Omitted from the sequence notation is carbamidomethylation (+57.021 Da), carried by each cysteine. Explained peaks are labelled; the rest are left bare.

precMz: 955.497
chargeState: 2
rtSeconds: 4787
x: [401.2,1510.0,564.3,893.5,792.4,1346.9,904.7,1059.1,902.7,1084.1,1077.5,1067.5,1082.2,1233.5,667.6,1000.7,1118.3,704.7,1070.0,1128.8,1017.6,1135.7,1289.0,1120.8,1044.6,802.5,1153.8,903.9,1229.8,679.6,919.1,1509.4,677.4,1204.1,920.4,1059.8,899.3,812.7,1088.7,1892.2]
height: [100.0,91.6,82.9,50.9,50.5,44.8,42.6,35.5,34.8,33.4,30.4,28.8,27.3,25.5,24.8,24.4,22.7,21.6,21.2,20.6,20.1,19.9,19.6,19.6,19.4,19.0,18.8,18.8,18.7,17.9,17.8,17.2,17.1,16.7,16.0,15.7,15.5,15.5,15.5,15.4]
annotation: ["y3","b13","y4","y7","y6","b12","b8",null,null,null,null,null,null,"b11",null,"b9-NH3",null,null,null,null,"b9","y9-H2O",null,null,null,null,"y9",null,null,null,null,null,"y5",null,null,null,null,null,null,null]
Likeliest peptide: [Formyl]-STLINSLFLTDLYPER
Confidence in the match: tentative
Observed mass: 1908.979 Da

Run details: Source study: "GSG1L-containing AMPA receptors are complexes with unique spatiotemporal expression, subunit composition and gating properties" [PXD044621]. Sampled organism(s): Rattus norvegicus. Experimental condition: material: brain membranes; extract: affinity purified protein complexes, in-gel tryptic digest. Digestion of the proteins employed trypsin. Instrument: LTQ Orbitrap Elite. Fragment tolerance: 0.5 m/z.